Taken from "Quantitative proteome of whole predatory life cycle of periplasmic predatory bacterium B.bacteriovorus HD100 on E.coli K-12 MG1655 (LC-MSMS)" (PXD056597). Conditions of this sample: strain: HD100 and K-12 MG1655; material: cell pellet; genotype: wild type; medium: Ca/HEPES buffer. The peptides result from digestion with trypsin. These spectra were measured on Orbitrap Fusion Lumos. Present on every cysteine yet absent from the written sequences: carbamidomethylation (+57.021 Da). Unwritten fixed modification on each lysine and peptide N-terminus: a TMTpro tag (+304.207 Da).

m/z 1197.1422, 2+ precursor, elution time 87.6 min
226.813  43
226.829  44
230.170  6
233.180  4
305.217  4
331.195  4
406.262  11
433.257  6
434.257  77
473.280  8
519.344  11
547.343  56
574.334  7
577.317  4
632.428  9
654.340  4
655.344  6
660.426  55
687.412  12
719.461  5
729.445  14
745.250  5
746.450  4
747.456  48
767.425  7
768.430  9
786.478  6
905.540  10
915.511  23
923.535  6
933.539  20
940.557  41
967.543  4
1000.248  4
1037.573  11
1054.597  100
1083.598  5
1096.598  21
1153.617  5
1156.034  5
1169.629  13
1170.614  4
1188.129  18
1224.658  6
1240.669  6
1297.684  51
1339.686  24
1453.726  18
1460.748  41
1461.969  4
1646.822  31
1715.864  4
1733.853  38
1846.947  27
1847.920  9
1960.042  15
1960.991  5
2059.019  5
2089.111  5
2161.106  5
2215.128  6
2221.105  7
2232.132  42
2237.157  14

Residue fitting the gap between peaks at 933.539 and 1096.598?
The two peaks differ by 163.059; this matches tyrosine (Y), residue mass 163.063.

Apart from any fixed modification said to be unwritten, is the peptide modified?
No reportable modification.

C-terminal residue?
R, that is, arginine.

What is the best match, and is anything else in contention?
EILSWYGADNPGVLTNLAR [firm]

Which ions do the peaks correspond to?
mz,ion
305.217,cleaved tag
406.262,a1
434.257,b1
473.280,y4
519.344,a2
547.343,b2
574.334,y5
632.428,a3
660.426,b3
687.412,y6
719.461,a4
729.445,b4-H2O
747.456,b4
786.478,y7
905.540,a5
923.535,y9-NH3
933.539,b5
940.557,y9
1037.573,y10-NH3
1054.597,y10
1096.598,b6
1153.617,b7
1169.629,y11
1188.129,parent-H2O^2
1224.658,b8
1240.669,y12
1297.684,y13
1339.686,b9
1453.726,b10
1460.748,y14
1646.822,y15
1715.864,y16-H2O
1733.853,y16
1846.947,y17
1960.042,y18

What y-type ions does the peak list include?
y4, y5, y6, y7, y9, y10, y11, y12, y13, y14, y15, y16, y17 and y18.